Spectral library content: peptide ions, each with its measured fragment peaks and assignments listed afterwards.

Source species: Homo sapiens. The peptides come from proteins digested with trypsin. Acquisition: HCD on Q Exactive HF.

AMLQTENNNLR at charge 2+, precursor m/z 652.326
Mz 110.071 Int 27
Mz 112.087 Int 5 [imm(R-NH3)]
Mz 116.045 Int 6
Mz 127.087 Int 49
Mz 129.067 Int 8
Mz 129.110 Int 69
Mz 131.118 Int 22
Mz 133.061 Int 15
Mz 136.075 Int 22
Mz 143.082 Int 31
Mz 146.137 Int 7
Mz 158.093 Int 9 [y1-NH3]
Mz 159.078 Int 7
Mz 167.273 Int 6
Mz 169.134 Int 7
Mz 175.091 Int 55 [a2]
Mz 175.119 Int 48 [y1]
Mz 179.048 Int 7
Mz 191.085 Int 21
Mz 195.494 Int 6
Mz 196.144 Int 8
Mz 197.127 Int 14
Mz 203.065 Int 10
Mz 203.085 Int 68 [b2]
Mz 214.155 Int 23
Mz 215.139 Int 8
Mz 217.081 Int 7
Mz 217.137 Int 10
Mz 219.079 Int 9
Mz 224.139 Int 14
Mz 224.529 Int 12
Mz 224.551 Int 11
Mz 225.043 Int 14
Mz 229.175 Int 8
Mz 239.093 Int 9
Mz 240.096 Int 10
Mz 242.150 Int 36
Mz 243.133 Int 11
Mz 262.151 Int 31
Mz 263.152 Int 8
Mz 273.201 Int 7
Mz 276.101 Int 14
Mz 299.140 Int 6
Mz 305.172 Int 10
Mz 316.171 Int 11 [b3]
Mz 323.190 Int 6
Mz 341.019 Int 6
Mz 355.068 Int 9
Mz 355.204 Int 17
Mz 359.028 Int 29
Mz 360.028 Int 36
Mz 389.209 Int 7
Mz 406.220 Int 9
Mz 407.223 Int 16
Mz 417.201 Int 10
Mz 430.088 Int 8
Mz 465.222 Int 6
Mz 471.300 Int 15
Mz 534.271 Int 8
Mz 563.331 Int 8
Mz 588.298 Int 14
Mz 630.329 Int 21 [y5]
Mz 643.316 Int 12 [precursor-H2O 2+]
Mz 690.302 Int 24
Mz 691.306 Int 29
Mz 759.372 Int 31 [y6]
Mz 786.380 Int 9
Mz 818.358 Int 6
Mz 819.373 Int 13
Mz 860.423 Int 100 [y7]
Mz 948.398 Int 16
Mz 953.456 Int 9
Mz 970.475 Int 18 [y8-H2O]
Mz 971.451 Int 19 [y8-NH3]
Mz 988.490 Int 32 [y8]
Mz 989.471 Int 13
Mz 1061.491 Int 19
Mz 1084.542 Int 8 [y9-NH3]
Mz 1101.559 Int 25 [y9]
Reliability: firm

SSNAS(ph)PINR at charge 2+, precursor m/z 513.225
Mz 110.072 Int 2
Mz 112.088 Int 3 [imm(R-NH3)]
Mz 128.071 Int 7
Mz 129.067 Int 4
Mz 129.103 Int 11
Mz 130.087 Int 3
Mz 147.077 Int 9 [a2]
Mz 147.113 Int 5
Mz 157.061 Int 2 [b2-H2O]
Mz 158.093 Int 2 [y1-NH3]
Mz 167.082 Int 2
Mz 175.072 Int 7 [b2]
Mz 175.120 Int 9 [y1]
Mz 179.119 Int 2
Mz 181.098 Int 1
Mz 186.088 Int 3
Mz 195.077 Int 2
Mz 202.083 Int 2
Mz 204.087 Int 2
Mz 207.114 Int 3
Mz 213.088 Int 1
Mz 214.325 Int 3
Mz 218.150 Int 2
Mz 237.135 Int 1
Mz 240.135 Int 1
Mz 255.110 Int 2
Mz 271.105 Int 2 [b3-H2O]
Mz 272.136 Int 2 [y2-NH3]
Mz 272.173 Int 2
Mz 273.180 Int 4
Mz 284.665 Int 3 [y5-H3PO4 2+]
Mz 289.116 Int 4 [b3]
Mz 289.163 Int 5 [y2]
Mz 302.710 Int 3
Mz 320.183 Int 4 [y6-H3PO4 2+]
Mz 323.099 Int 1
Mz 325.115 Int 2
Mz 342.143 Int 2 [b4-H2O]
Mz 360.152 Int 2 [b4]
Mz 360.178 Int 3
Mz 367.137 Int 1
Mz 368.691 Int 4
Mz 370.215 Int 1
Mz 377.205 Int 6 [y7-H3PO4 2+]
Mz 379.221 Int 9
Mz 386.241 Int 2
Mz 386.821 Int 2
Mz 389.476 Int 2
Mz 394.184 Int 1
Mz 395.481 Int 9
Mz 402.247 Int 2 [y3]
Mz 405.816 Int 2
Mz 408.541 Int 3
Mz 412.147 Int 2
Mz 412.208 Int 7
Mz 417.200 Int 1
Mz 426.193 Int 2 [y7 2+]
Mz 427.819 Int 1
Mz 428.140 Int 3
Mz 433.729 Int 4
Mz 433.823 Int 5
Mz 437.713 Int 1
Mz 442.167 Int 3
Mz 442.242 Int 100
Mz 442.495 Int 2
Mz 446.719 Int 4
Mz 446.736 Int 1
Mz 448.171 Int 2
Mz 455.233 Int 2
Mz 455.250 Int 19
Mz 455.724 Int 6
Mz 464.212 Int 3
Mz 464.241 Int 4 [precursor-H3PO4 2+]
Mz 464.256 Int 47
Mz 469.709 Int 1 [y8 2+]
Mz 473.597 Int 2
Mz 480.155 Int 1
Mz 480.595 Int 4
Mz 495.294 Int 2
Mz 499.301 Int 26 [y4]
Mz 506.674 Int 1
Mz 568.322 Int 10 [y5-H3PO4]
Mz 586.184 Int 1
Mz 599.214 Int 2
Mz 613.176 Int 2
Mz 628.279 Int 2
Mz 639.359 Int 15 [y6-H3PO4]
Mz 648.289 Int 2 [y5-H2O]
Mz 666.299 Int 5 [y5]
Mz 698.338 Int 2
Mz 736.376 Int 4
Mz 737.335 Int 3 [y6]
Mz 747.320 Int 3
Mz 753.403 Int 7 [y7-H3PO4]
Mz 800.392 Int 2
Mz 823.408 Int 1
Mz 834.351 Int 1 [y7-NH3]
Mz 851.374 Int 1 [y7]
Mz 851.409 Int 1
Mz 949.379 Int 3
Reliability: firm